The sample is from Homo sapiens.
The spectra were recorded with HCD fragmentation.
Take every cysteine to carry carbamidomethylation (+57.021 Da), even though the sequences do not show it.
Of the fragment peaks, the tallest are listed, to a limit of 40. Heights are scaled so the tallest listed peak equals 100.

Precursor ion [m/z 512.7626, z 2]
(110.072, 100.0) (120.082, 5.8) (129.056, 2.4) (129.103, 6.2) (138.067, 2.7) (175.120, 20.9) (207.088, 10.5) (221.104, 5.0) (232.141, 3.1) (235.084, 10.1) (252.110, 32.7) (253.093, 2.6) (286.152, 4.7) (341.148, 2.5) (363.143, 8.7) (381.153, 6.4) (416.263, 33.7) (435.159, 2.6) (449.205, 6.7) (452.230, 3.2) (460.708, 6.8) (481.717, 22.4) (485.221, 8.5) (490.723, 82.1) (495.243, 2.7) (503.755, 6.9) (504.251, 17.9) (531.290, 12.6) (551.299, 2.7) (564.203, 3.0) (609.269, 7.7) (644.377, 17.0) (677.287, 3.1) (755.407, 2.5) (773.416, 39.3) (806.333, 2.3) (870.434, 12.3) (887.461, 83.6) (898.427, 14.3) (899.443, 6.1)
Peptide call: HNELDALGR
Certainty: confident, 99%
Elemental formula: C42H69N15O15 | Error: +0.9 ppm | Intensity explained: 67% | Bond coverage: 7 of 8 | Protein match: Amphoterin-induced protein 3 (AMIGO3, Q86WK7) | Species: Homo sapiens | Observed mass: 1023.511 Da | Stretches of unproven order: A6-L7
Peak labels:
110.072,imm. H
175.120,y1
232.141,y2
235.084,b2-NH3
252.110,b2
363.143,b3-H2O
381.153,b3
416.263,y4
503.755,parent-H2O++
504.251,parent-NH3++
531.290,y5
609.269,b5
644.377,y6
755.407,y7-H2O
773.416,y7
870.434,y8-NH3
887.461,y8